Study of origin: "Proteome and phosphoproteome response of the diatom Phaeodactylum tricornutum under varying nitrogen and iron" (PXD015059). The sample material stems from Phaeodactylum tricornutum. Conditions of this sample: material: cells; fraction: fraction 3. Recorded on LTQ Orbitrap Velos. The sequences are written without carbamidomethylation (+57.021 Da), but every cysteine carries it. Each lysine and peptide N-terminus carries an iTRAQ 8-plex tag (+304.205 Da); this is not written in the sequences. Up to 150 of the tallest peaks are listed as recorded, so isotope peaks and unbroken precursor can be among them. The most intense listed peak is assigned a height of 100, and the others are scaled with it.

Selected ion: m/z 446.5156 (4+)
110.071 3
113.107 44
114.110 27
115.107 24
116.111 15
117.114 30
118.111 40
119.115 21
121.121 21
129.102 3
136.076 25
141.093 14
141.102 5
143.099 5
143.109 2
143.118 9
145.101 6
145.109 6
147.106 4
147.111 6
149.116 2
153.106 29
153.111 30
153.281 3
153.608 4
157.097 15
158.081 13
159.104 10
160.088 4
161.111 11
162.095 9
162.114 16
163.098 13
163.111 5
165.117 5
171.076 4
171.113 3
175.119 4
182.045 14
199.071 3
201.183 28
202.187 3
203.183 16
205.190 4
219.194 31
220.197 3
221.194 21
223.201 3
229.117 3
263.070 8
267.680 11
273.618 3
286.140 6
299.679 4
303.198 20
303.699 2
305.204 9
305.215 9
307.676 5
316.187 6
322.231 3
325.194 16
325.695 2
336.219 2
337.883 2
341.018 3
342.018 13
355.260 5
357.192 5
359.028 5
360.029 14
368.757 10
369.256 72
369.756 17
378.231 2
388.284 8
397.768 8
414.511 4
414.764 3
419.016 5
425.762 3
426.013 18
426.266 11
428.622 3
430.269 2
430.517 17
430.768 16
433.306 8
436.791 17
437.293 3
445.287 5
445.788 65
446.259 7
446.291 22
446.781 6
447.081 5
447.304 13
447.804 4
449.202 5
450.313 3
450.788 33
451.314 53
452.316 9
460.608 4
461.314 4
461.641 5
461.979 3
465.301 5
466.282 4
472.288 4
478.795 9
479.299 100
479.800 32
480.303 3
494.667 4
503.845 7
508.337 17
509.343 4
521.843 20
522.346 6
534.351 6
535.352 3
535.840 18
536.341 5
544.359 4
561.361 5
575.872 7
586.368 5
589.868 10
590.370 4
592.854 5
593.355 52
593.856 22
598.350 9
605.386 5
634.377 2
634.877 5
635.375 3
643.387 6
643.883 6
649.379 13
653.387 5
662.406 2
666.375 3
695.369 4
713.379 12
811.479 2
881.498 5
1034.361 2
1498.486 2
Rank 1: no confident match